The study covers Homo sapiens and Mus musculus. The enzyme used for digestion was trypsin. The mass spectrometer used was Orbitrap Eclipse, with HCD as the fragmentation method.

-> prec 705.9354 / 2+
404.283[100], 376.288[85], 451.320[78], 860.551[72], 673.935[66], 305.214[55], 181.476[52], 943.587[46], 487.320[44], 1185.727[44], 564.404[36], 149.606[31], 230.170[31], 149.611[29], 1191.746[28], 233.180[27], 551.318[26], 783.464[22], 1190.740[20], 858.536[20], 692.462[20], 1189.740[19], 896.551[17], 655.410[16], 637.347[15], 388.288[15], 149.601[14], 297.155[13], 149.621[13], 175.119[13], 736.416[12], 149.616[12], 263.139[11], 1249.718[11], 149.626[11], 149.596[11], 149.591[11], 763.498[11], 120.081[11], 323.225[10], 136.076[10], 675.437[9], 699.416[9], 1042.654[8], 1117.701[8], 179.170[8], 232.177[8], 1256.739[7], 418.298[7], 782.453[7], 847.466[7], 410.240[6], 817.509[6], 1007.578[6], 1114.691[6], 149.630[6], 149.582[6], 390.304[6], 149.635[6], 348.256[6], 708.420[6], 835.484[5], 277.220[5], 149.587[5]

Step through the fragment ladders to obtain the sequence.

The precursor m/z of 705.9354 at charge 2+ translates to a neutral mass of 1409.856 Da.

y series from the C-terminal end, starting value H2O + H+ (19.018):
y1 451.320: +432.302 = K(+304.21)
y2 564.404: +113.084 = L/I
y3 692.462: +128.058 = Q
y4 763.498: +71.036 = A
y5 860.551: +97.053 = P
y6 1007.578: +147.027 = M(+15.99)
Last y -> MH+ (whole peptide): 403.29 = V with the terminal +304.21

b series | from N-terminus | start H+ (1.007):
b1 404.283: +403.276 = V with the terminal +304.21
b2 551.318: +147.035 = M(+15.99)
b(n) 847.466: +296.148 = residues not identified by this step
Step from the final b ion to the whole peptide (MH+ - H2O): 545.39 = a mass that would fit K(+304.21) + L/I

Peptide match [TMTpro]-VM[Oxidation]PAQLK[TMTpro]; calc. mass 1409.856 Da. The ladders do not distinguish L from I.

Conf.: near certain, 99%
Annotation: {"int PAQ": 297.155, "tag ion": 305.214, "a1": 376.288, "b1": 404.283, "int PAQL": 410.240, "y1": 451.320, "b2-CH4SO": 487.320, "b2": 551.318, "y2": 564.404, "b4-CH4SO": 655.410, "prec-CH4SO^2+": 673.935, "y3-NH3": 675.437, "y3": 692.462, "y4": 763.498, "b5-CH4SO": 783.464, "b5": 847.466, "y5": 860.551, "b6-CH4SO": 896.551, "y6-CH4SO": 943.587, "y6": 1007.578}